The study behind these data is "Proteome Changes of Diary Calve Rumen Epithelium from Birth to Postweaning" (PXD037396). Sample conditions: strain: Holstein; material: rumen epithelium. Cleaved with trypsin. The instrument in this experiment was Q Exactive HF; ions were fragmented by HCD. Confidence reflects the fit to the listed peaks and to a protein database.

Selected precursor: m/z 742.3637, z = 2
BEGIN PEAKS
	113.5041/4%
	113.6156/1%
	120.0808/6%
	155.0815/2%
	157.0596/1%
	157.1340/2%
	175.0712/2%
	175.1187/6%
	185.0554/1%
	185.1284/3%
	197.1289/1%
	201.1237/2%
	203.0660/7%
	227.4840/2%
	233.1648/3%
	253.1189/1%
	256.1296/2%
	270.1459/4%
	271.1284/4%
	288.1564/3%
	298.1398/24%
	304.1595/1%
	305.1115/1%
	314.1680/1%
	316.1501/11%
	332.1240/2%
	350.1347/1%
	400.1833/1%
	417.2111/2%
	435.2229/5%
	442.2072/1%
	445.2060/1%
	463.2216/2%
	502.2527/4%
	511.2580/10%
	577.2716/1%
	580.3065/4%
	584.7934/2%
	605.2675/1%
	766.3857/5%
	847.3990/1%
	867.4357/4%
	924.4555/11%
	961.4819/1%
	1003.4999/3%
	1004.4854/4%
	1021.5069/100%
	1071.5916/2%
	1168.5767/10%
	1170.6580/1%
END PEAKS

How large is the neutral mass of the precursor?
1482.713 Da, where the mass equals 2 times (m/z − 1.00728).

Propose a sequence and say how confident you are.
N[+0.9840]SLFPGTWYLER [98%]

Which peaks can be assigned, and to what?
immonium F (120.0808), internal-PG (155.0815), a2+ (175.0712), y1+ (175.1187), b2-H2O+ (185.0554), internal-SL (201.1237), b2+ (203.0660), internal-PGT (256.1296), a3+ (288.1564), b3-H2O+ (298.1398), y2+ (304.1595), b3+ (316.1501), a4+ (435.2229), internal-PGTW (442.2072), b4-H2O+ (445.2060), b4+ (463.2216), y8-H2O++ (502.2527), y8++ (511.2580), y4+ (580.3065), y9++ (584.7934), internal-PGTWY (605.2675), y5+ (766.3857), y6+ (867.4357), y7+ (924.4555), y8-H2O+ (1003.4999), y8-NH3+ (1004.4854), y8+ (1021.5069), y9+ (1168.5767)

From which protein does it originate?
Hydroxymethylglutaryl-CoA synthase, mitochondrial (HMGCS2, Q2KIE6), residues 483 to 494.

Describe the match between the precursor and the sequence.
theoretical_mz=742.3644; error=-1.0 ppm.